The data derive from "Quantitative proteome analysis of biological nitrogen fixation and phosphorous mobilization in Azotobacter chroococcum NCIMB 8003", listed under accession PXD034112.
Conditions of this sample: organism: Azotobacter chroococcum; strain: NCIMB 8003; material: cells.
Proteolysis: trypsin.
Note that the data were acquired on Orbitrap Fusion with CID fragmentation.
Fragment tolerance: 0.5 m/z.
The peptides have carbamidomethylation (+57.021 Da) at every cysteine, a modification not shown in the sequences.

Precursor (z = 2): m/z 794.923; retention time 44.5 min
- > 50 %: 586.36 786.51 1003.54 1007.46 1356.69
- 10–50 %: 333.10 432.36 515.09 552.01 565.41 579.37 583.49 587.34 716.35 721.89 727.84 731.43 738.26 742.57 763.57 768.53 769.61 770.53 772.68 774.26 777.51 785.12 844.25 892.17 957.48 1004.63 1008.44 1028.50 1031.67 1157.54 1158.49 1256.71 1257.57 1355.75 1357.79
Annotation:
333.10  y3 +VSK
432.36  y4 +V
1003.54  y9
738.26  y13 2+
586.36  b5
957.48  b8 +EEI
1028.50  b9 +A
515.09  b9 2+
1157.54  b10 +E
579.37  b10 2+
1256.71  b11 +V
1355.75  b12 +V
721.89  b13 2+ +S
587.34  b5 M+1
1004.63  y9 M+1
Peptide call: NRVTDEEIAEVVSK
Match probability: 99%
Runners-up: none
Modified residues: none
Calculated monoisotopic mass: 1587.8104 Da
Share of listed intensity explained: 40%
Cleavages seen: 8 of 13
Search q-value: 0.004
Precursor neutral mass: 1587.831 Da
Residues whose order the peaks leave open: R2-D5, E6-I8